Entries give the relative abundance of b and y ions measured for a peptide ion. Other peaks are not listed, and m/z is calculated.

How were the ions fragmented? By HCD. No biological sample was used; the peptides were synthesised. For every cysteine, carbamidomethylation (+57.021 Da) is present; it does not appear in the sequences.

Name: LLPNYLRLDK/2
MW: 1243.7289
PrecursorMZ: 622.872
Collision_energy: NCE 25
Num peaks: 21
147.113 1 y1
227.175 6 b2
262.140 1 y2
324.228 1 b3
375.224 1 y3
438.271 1 b4
461.261 1 y7++
509.788 100 y8++
531.325 1 y4
549.819 1 b9++
566.330 4 y9++
601.334 1 b5
644.409 1 y5
714.419 1 b6
807.472 1 y6
870.520 1 b7
921.515 1 y7
983.604 1 b8
1018.568 13 y8
1098.631 1 b9
1131.652 1 y9

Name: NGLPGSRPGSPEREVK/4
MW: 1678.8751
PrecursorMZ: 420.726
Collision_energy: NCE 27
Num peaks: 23
147.113 1 y1
172.072 6 b2
246.181 3 y2
266.166 1 y4++
285.156 6 b3
301.163 1 y8+++
333.514 1 y9+++
379.214 1 y6++
414.558 1 y11+++
422.730 1 y7++
433.565 4 y12+++
451.241 1 y8++
465.916 100 y13+++
499.767 1 y9++
503.611 1 y14+++
511.930 1 b15+++
531.325 1 y4
621.333 2 y11++
649.844 13 y12++
660.367 1 y5
698.371 7 y13++
757.420 1 y6
998.527 1 y9

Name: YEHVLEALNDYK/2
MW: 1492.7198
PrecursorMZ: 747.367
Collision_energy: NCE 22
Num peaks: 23
147.113 5 y1
293.113 5 b2
310.176 25 y2
425.203 3 y3
430.172 31 b3
529.241 33 b4
539.246 8 y4
592.783 2 b10++
601.314 100 y10++
642.325 17 b5
652.330 7 y5
665.836 7 y11++
723.367 15 y6
771.367 13 b6
842.404 7 b7
852.410 20 y7
955.488 6 b8
965.494 44 y8
1064.562 18 y9
1069.531 2 b9
1184.558 16 b10
1201.621 5 y10
1347.622 3 b11